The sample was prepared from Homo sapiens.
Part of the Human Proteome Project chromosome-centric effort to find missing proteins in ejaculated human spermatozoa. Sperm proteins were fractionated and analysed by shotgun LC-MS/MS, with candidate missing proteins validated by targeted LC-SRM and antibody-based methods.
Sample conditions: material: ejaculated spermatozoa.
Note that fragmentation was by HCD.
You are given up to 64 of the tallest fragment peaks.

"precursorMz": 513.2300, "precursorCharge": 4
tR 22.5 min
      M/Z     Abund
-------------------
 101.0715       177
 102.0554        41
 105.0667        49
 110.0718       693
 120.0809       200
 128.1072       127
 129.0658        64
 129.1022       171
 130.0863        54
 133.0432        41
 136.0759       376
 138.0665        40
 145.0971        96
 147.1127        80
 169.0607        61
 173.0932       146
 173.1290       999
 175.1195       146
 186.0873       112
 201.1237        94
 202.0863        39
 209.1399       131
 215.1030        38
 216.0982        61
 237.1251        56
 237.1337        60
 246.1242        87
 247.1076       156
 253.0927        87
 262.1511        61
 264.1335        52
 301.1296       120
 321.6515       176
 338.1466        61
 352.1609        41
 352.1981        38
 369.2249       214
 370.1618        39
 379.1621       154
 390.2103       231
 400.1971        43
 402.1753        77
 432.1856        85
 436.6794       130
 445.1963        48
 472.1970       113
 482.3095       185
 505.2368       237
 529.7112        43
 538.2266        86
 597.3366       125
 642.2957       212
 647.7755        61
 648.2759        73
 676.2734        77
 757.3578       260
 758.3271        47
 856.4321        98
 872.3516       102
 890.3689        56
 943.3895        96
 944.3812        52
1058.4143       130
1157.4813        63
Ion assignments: 175.1195 y1, 262.1511 y2, 390.2103 y3, 505.2368 y4, 642.2957 y5, 321.6515 y5(2+), 379.1621 y6(2+), 872.3516 y7, 436.6794 y7(2+), 943.3895 y8, 472.1970 y8(2+), 1058.4143 y9, 529.7112 y9(2+), 1157.4813 y10, 647.7755 y11(2+), 432.1856 y11(3+), 201.1237 b2, 370.1618 y6-H2O(2+), 173.1290 a2, 209.1399 int HV-CO, 215.1030 int VD, 216.0982 int QS, 237.1337 int HV, 253.0927 int DH, 301.1296 int YH, 352.1609 int HVD, 400.1971 int YHV, 402.1753 int TYH, 101.0715 Q immonium, 110.0718 H immonium, 136.0759 Y immonium, 648.2759 y11(2+) isotope
ID: SIQYTYHVDAN(+0.98)DHDQSR
Conf.: 99%
Could also be: none in contention
PTMs: deamidation on N11
Monoisotopic mass: 2048.8824 Da
Matched intensity: 63%
Taxon: Homo sapiens